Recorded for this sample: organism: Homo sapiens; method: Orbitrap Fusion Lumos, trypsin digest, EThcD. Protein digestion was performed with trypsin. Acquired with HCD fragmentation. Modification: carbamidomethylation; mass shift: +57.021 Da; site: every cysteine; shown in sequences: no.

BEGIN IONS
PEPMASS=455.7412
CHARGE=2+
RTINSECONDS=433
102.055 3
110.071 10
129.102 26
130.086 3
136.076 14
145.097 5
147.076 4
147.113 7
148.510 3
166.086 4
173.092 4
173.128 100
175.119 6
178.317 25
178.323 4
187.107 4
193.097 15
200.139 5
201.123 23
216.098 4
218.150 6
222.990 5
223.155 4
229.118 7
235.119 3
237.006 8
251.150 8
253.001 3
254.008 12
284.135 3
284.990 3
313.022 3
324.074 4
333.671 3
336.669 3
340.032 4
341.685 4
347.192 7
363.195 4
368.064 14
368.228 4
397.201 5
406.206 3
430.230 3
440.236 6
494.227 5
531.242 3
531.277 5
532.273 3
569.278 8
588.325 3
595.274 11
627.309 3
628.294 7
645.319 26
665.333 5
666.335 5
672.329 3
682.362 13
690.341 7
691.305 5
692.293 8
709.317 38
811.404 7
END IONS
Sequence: VELEHQR (0.95)
Monoisotopic mass: 909.4668 Da; Mass error: +1.1 ppm; Cleavages seen: 5 of 6; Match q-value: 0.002; Precursor neutral mass: 909.468 Da; Residues the ladder does not order: H5-Q6
Peak annotations: 175.119 y1, 440.236 y3, 569.278 y4, 682.362 y5, 341.685 y5(2+), 811.404 y6, 406.206 y6(2+), 229.118 b2, 665.333 y5-17, 397.201 y6-18(2+), 201.123 a2, 102.055 imm(E), 110.071 imm(H)